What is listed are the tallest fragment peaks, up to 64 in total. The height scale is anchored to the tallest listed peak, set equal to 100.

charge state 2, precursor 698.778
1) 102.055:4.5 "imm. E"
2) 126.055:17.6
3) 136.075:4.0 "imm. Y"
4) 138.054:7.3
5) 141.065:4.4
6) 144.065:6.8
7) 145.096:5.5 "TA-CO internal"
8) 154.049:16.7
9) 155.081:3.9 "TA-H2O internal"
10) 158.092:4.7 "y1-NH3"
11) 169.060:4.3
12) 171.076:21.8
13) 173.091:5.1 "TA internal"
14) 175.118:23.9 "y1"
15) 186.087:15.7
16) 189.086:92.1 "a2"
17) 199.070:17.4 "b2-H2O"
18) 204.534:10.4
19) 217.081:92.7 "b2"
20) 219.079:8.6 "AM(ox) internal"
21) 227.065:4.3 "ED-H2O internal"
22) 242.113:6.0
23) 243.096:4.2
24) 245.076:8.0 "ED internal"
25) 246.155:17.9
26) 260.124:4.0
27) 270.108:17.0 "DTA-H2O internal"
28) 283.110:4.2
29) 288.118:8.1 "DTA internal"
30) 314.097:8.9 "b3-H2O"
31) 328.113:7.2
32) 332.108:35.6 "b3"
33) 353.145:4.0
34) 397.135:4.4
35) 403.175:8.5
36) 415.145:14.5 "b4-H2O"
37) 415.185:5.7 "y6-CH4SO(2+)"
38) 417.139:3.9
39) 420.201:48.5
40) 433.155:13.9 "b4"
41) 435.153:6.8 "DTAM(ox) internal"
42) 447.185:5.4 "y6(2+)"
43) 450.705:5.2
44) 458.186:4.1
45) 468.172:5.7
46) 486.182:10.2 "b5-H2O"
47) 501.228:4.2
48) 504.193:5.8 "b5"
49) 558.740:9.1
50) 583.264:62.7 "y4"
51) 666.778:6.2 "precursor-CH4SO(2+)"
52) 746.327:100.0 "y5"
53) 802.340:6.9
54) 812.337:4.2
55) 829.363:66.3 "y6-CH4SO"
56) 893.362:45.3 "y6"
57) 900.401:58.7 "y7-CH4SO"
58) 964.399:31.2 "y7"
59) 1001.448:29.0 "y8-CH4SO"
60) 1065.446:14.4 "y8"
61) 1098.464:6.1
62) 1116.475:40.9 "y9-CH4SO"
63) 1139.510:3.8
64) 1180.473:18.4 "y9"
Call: SEDTAM(ox)YFC(cam)TR
Confidence in the match: 0.99
PTMs: oxidation on M6 and carbamidomethylation on C9 | Molecular formula: C57H85N15O22S2 | Explained intensity: 77% | Bonds covered: 7 of 10 | From protein: Ig Heavy chain (IgH, A0A0F7W8R9) | Position in protein: 87-97 | Organism: Mus musculus | Order taken from the database: S1-E2, F8-T10

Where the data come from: The analysed material came from Mus musculus. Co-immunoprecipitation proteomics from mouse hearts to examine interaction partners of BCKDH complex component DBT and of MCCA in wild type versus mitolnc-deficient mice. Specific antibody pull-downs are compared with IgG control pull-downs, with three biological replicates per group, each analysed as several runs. Experimental condition: genotype: wild type; treatment: anti-MCCA antibody pull-down. Proteins were cut into peptides with trypsin. Acquired on Q Exactive with HCD.